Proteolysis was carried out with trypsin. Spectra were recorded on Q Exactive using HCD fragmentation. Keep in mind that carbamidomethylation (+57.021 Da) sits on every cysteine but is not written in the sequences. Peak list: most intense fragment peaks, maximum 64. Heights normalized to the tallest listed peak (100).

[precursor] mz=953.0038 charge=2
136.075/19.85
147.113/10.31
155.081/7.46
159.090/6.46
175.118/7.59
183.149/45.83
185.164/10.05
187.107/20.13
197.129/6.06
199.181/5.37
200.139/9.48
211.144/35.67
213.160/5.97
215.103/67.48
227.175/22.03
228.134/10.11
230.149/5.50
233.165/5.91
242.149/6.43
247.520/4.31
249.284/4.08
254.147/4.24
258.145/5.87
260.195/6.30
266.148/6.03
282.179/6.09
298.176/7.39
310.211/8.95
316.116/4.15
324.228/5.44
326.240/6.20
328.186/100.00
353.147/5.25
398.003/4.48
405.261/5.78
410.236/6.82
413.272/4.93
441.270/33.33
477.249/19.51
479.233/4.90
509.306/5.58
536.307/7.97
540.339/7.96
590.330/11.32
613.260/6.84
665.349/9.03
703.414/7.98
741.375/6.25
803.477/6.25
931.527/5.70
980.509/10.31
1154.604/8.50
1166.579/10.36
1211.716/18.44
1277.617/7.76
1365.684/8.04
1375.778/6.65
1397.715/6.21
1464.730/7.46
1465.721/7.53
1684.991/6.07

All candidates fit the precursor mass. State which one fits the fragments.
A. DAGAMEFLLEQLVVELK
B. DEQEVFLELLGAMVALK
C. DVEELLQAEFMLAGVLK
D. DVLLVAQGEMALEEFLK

The answer is DVLLVAQGEMALEEFLK, option D.

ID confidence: 0.99
Matched peaks:
b3: 328.186
b2: 215.103
b4: 441.270
internal LL: 227.175
a2: 187.107
y10: 1166.579
y1: 147.113
y8: 980.509
internal VL-28: 185.164
y5: 665.349
y4: 536.307
b5: 540.339
y11-17: 1277.617
y13 iso1: 1465.721
y13: 1464.730
y2: 260.195
internal VL: 213.160
internal LL-28: 199.181
a4: 413.272